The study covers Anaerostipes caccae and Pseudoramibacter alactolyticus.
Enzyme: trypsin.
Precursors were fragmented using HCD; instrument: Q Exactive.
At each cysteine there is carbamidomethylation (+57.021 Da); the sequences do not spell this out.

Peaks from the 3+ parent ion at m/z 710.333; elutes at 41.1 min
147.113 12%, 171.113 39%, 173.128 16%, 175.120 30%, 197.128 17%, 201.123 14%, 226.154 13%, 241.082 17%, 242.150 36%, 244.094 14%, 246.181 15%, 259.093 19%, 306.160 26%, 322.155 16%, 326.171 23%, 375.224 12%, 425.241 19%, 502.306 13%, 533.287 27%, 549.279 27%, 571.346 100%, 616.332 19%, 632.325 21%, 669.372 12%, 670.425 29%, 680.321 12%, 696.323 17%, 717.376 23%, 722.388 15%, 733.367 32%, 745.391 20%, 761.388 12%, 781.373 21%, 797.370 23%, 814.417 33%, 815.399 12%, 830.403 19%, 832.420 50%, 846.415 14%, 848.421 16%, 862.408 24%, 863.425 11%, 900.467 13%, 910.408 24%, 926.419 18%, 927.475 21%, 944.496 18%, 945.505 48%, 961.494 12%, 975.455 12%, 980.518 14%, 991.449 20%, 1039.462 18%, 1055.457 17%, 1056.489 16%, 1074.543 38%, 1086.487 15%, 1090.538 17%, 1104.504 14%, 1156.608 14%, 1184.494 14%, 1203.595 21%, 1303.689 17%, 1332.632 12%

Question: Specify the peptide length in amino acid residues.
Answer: Number of residues: 17.

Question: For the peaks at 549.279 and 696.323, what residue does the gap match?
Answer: The residue mass of methionine (M) with oxidation is 147.035, which matches the gap of 147.044.

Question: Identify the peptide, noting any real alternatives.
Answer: KPYLNESLEEETM(ox)NIM(ox)R
Chance of being right: 90%

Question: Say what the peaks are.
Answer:
175.12  y1
322.16  y2
549.28  y4
696.32  y5
797.37  y6
926.42  y7
1055.46  y8
1184.49  y9
226.15  b2
502.31  b4
745.39  b6
832.42  b7
945.51  b8
1074.54  b9
1203.60  b10
1332.63  b11
632.33  y5-CH4SO
733.37  y6-CH4SO
862.41  y7-CH4SO
991.45  y8-CH4SO
814.42  b7-H2O
815.40  b7-NH3

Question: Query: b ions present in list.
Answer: b2, b4, b6, b7, b8, b9, b10 and b11.

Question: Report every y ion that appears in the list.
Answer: y1, y2, y4, y5, y6, y7, y8 and y9.